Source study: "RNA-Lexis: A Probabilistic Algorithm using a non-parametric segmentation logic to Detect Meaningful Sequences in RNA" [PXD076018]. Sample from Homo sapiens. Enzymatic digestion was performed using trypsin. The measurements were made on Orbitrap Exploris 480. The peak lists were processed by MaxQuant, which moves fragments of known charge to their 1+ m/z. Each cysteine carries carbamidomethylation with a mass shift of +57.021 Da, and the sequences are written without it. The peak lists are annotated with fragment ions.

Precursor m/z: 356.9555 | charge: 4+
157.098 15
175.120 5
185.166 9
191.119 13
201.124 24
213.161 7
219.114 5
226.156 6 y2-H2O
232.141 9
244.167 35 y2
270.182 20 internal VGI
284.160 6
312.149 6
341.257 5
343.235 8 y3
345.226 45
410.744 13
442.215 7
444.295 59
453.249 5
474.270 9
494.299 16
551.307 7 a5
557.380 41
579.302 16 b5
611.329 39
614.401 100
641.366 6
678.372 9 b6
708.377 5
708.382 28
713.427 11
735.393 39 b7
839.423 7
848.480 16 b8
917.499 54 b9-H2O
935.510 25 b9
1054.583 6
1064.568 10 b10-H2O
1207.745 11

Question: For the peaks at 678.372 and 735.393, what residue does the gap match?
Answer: Between the peaks lies a gap of 57.021, matching glycine (G), for which the residue mass is 57.021.

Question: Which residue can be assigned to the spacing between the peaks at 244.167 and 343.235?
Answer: gap=99.068; residue=valine (V); residue mass=99.068

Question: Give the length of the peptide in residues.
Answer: 13 residues long.

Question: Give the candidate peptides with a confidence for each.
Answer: LRN[Deamidated]GHVGISFVPK
Match probability: 95%

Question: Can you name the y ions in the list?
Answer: y2 and y3.

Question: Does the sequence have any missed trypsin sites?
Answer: missed=1; after R2.

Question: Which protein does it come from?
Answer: Filamin-A (FLNA, P21333), residues 2002 to 2014.

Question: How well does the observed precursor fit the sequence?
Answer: The error is -0.5 ppm, given a calculated m/z of 356.9557.